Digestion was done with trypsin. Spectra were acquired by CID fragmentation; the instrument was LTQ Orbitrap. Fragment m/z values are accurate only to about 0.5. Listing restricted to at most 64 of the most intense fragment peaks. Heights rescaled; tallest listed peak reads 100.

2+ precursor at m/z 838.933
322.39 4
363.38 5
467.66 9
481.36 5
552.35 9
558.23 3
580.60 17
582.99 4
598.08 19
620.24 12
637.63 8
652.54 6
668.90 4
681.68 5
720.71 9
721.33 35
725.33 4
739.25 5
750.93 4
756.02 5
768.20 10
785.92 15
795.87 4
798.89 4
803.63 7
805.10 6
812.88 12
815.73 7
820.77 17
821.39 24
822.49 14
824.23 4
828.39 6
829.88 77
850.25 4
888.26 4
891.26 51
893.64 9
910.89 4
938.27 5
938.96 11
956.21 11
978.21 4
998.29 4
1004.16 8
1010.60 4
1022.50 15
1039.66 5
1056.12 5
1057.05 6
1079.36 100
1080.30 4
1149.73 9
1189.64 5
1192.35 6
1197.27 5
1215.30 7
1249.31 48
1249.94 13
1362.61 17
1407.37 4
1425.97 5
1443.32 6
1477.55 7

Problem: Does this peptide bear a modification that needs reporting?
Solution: No reportable modification.

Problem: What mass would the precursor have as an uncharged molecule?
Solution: From (m/z − 1.00728) × 2 we get 1675.851 Da.

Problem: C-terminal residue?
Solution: It is lysine (K).

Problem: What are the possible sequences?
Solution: {"QADIGIGMGITGTEVSK": "firm"}

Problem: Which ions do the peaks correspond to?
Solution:
y6 620.24
y7 721.33
y9 891.26
y10 1022.50
y11 1079.36
y12 1192.35
y13 1249.31
y14 1362.61
y14²⁺ 681.68
y15 1477.55
y15²⁺ 739.25
b6 598.08
b10 956.21
b13 1215.30
b8-H2O 768.20
b10-H2O 938.27
precursor-H2O²⁺ 829.88
y11 iso1 1080.30

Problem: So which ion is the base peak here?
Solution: You are looking at y11 at m/z 1079.36, which corresponds to the last 11 residues (GMGITGTEVSK), charge 1+.